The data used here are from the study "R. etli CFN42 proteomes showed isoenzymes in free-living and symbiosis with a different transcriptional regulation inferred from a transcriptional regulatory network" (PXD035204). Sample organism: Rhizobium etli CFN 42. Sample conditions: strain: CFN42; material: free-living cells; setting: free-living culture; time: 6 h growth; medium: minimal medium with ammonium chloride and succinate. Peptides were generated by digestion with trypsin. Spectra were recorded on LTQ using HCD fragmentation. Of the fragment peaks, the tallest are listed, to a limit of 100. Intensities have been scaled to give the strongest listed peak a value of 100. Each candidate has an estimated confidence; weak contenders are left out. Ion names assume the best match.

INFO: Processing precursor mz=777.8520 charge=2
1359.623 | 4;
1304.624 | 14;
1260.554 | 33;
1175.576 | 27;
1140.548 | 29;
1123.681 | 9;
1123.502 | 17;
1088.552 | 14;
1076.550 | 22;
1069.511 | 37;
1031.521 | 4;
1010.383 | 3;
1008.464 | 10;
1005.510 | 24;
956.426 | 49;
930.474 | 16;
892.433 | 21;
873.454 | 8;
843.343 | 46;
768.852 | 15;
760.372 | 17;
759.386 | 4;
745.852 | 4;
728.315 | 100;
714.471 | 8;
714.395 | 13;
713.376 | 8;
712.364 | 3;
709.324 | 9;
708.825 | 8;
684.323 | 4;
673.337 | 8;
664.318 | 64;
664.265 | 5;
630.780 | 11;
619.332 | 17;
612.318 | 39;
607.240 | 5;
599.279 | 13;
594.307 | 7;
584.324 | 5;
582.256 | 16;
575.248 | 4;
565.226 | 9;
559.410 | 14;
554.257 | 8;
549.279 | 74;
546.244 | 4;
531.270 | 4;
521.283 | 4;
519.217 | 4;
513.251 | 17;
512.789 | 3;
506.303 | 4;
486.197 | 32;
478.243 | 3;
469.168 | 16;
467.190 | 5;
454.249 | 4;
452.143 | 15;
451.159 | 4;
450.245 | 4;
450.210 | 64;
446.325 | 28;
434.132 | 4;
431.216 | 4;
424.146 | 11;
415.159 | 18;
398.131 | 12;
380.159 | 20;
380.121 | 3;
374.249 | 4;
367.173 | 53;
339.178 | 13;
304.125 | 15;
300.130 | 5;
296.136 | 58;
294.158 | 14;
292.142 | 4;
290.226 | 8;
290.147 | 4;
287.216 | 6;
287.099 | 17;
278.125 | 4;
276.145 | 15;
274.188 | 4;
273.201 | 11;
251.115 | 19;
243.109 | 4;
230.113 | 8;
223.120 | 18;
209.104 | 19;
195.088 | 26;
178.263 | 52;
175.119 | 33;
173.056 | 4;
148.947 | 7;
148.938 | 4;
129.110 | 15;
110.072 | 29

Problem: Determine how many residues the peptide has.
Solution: It has 14 residues.

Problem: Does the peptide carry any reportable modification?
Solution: Yes, it is modified: oxidation on M10.

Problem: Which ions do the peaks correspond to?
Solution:
- 175.119: y1 +R
- 290.147: y2 +D
- 728.315: y6
- 843.343: y7 +D
- 956.426: y8 +I
- 1069.511: y9 +L
- 1140.548: y10 +A
- 173.056: b2 +DG
- 287.099: b3 +N
- 415.159: b4 +Q
- 486.197: b5 +A
- 599.279: b6 +L
- 712.364: b7 +I
- 664.318: y6-64
- 892.433: y8-64
- 1005.510: y9-64
- 1076.550: y10-64
- 398.131: b4-17
- 469.168: b5-17
- 582.256: b6-17
- 745.852: precursor-64^2
- 768.852: precursor-18^2
- 300.130: GNQ internal
- 110.072: immonium H

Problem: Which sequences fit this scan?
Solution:
  DGNQALIDPM[Oxidation]GHDR [near certain]

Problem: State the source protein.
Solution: 2-isopropylmalate synthase (leuA2, Q2K5Q2), residues 51 to 64.

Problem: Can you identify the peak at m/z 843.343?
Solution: The ion y7 accounts for m/z 843.343: the last 7 residues (DPMGHDR), charge 1+.

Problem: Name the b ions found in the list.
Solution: b2, b3, b4, b5, b6 and b7.

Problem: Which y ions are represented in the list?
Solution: y1, y2, y6, y7, y8, y9 and y10.